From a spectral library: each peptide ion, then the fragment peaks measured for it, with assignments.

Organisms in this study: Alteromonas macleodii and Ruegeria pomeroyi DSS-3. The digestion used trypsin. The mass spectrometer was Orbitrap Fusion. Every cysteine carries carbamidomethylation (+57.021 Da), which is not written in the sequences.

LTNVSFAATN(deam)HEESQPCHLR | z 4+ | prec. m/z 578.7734
152.107	13	?
169.097	19	?
169.133	9	?
173.092	6	?
175.119	39	y1
183.076	5	?
186.123	72	?
187.107	9	?
187.144	47	a2
191.118	9	?
197.128	14	b2-18
198.087	5	?
199.180	5	?
201.087	13	?
201.123	6	?
207.112	62	?
210.025	19	?
214.118	28	?
215.139	34	b2
216.098	40	?
219.112	4	?
226.081	5	?
226.155	18	?
235.107	19	?
244.165	100	?
267.109	9	?
269.138	11	?
270.123	27	?
280.106	6	?
283.142	7	?
287.149	15	?
288.202	11	y2
298.118	28	?
306.144	15	internal-SFA
311.170	16	b3-18
329.183	12	b3
341.144	4	?
341.675	17	y5(2+)
342.171	7	?
357.251	6	?
409.170	5	?
425.263	12	y3
426.173	5	?
427.161	22	?
432.219	13	?
452.177	6	?
498.194	5	?
515.321	25	?
527.246	26	y13(3+)
545.304	11	?
570.787	95	?
571.947	12	?
585.289	5	y4
626.261	5	?
644.365	21	?
645.330	11	b6-17
646.791	27	y10(2+)
660.326	12	?
665.316	4	y5-17
675.348	5	?
676.346	13	?
682.343	82	y5
684.346	4	?
687.348	14	?
703.395	13	?
704.307	5	y11(2+)
708.331	10	b13(2+)
715.396	25	?
747.376	17	?
754.318	5	?
754.831	13	y12(2+)
755.326	17	y12(2+)+i
766.314	16	?
773.425	16	?
781.347	12	y13-18(2+)
784.320	18	?
789.864	5	?
790.350	27	y13(2+)
810.402	5	y6
816.869	5	y14-18(2+)
817.360	10	y14-17(2+)
825.373	13	?
825.870	33	y14(2+)
844.437	31	?
871.398	11	?
879.399	10	?
897.423	33	y7
899.400	24	y15(2+)
934.408	12	y16-17(2+)
942.428	10	?
942.915	52	y16(2+)
992.442	8	y17(2+)
1009.455	4	y8-17
1026.479	25	y8
1155.531	21	y9
1292.587	9	y10
1293.563	5	?
1407.624	5	y11
1408.608	5	?
1579.700	5	y13
Conf.: near certain

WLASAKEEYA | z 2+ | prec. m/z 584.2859
157.133	4	?
158.093	3	?
159.077	4	?
159.091	56	Imm-W
160.076	2	?
168.080	3	?
170.060	31	?
171.112	4	?
175.119	11	?
185.128	4	?
185.165	24	?
187.086	14	?
187.143	5	?
195.088	2	?
195.113	3	?
196.111	3	?
198.127	4	?
199.107	5	?
200.103	3	?
200.142	40	?
205.097	3	?
209.103	3	?
210.128	5	?
212.102	4	?
213.159	16	?
227.102	3	?
227.154	15	?
240.134	5	?
242.149	4	?
247.142	3	?
253.117	10	y2
255.149	66	?
258.144	3	?
259.092	4	?
260.196	4	?
272.175	100	a2
283.144	12	?
284.196	9	?
287.171	5	internal-SAK
288.202	4	?
300.170	23	b2
311.171	3	internal-AKE-18
325.187	3	?
326.186	9	?
329.181	3	internal-AKE
340.197	3	?
343.205	7	?
354.180	4	?
355.233	2	?
356.145	2	?
358.208	7	internal-ASAK
371.206	4	b3
387.188	3	internal-KEE
398.203	4	?
416.213	6	internal-SAKE
422.155	4	internal-EEY
440.215	3	?
441.213	3	?
458.226	3	b8(2+)
469.242	10	?
472.255	4	?
487.252	16	?
527.246	2	?
529.344	8	?
545.255	7	?
550.247	6	internal-KEEY
573.301	12	?
598.280	4	?
600.333	3	?
605.282	3	?
616.292	19	?
621.289	4	y5-18
639.296	10	y5
684.328	3	?
685.323	2	?
690.307	3	?
702.339	14	?
705.348	3	?
708.315	6	?
710.332	7	y6
729.379	5	?
751.364	7	?
761.345	4	?
779.355	15	y7-18
797.365	9	y7
804.396	5	?
806.398	2	?
815.424	13	?
832.394	4	?
850.388	4	y8-18
868.403	23	y8
886.459	14	?
892.441	5	?
898.435	2	b8-17
915.458	5	b8
957.499	38	?
967.488	4	?
970.411	6	?
981.483	5	y9
1016.600	3	?
Conf.: near certain

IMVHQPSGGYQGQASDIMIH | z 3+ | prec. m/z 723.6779
155.092	3	?
156.077	100	y1
157.133	3	?
159.091	10	?
169.060	13	?
169.133	17	?
175.118	8	?
181.097	7	?
185.128	7	?
186.087	24	internal-QG
193.097	22	internal-GY-28
201.123	7	internal-DI-28
217.136	33	a2
221.091	16	internal-GY
229.118	6	internal-DI
237.134	12	internal-VH
245.131	23	b2
251.150	6	y2-18
256.164	8	?
257.123	6	internal-GQA
266.124	33	internal-HQ
269.160	46	y2
274.103	8	internal-ASD
278.114	5	internal-GGY
292.130	12	internal-YQ
296.132	3	?
297.118	17	?
316.149	20	internal-SDI
320.161	3	?
327.202	9	?
349.151	3	internal-GYQ
359.193	6	?
360.156	7	internal-DIM
365.193	16	internal-VHQ
387.186	12	internal-ASDI
400.200	32	y3
410.168	3	?
434.202	3	?
442.227	3	?
447.190	17	internal-SDIM
448.717	6	y8-18(2+)
453.265	9	a4
471.239	4	?
479.222	5	?
481.259	20	b4
496.233	11	internal-MVHQ
498.220	6	?
498.285	14	?
513.287	15	y4
518.227	17	?
521.759	25	?
536.258	6	?
541.259	6	y10-18(2+)
544.263	3	?
556.259	3	?
560.274	3	?
564.264	7	?
570.212	3	?
572.258	9	?
581.317	5	a5
590.255	9	internal-PSGGYQ
599.786	8	b11(2+)
609.317	70	b5
628.307	18	y5
631.315	5	?
647.279	3	?
683.300	7	?
703.310	6	?
705.331	13	?
715.343	35	y6
727.329	3	?
768.366	5	y7-18
786.378	34	y7
794.370	10	?
798.382	5	?
804.405	10	?
805.397	3	?
816.385	3	?
850.425	6	b8
855.386	3	?
890.425	3	b9-17
894.388	8	?
897.417	8	y8-17
907.445	49	b9
914.437	6	y8
915.429	4	?
941.455	9	?
954.436	9	y9-17
957.427	7	?
971.462	33	y9
1007.460	8	?
1042.512	9	a10
1065.460	6	?
1070.509	32	b10
1082.487	9	y10-17
1127.529	3	?
1198.564	9	b11
1255.578	7	b12
1256.600	8	?
1257.573	3	?
Conf.: near certain

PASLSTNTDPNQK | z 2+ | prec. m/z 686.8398
152.056	4	?
159.076	4	internal-AS
169.097	32	b2
173.127	5	?
212.102	8	internal-PN
217.118	6	?
238.118	24	b3-18
256.130	38	b3
258.143	7	y2-17
323.208	5	?
340.160	6	internal-PNQ
341.218	8	a4
351.202	7	b4-18
369.211	5	b4
375.109	4	?
389.214	6	y3
469.243	16	y4-17
486.266	100	y4
486.333	7	?
816.379	16	y7
887.416	9	b9
917.423	17	y8
1004.468	29	y9
1117.539	8	y10
1204.563	8	y11
1205.569	16	?
1275.637	7	y12
Conf.: near certain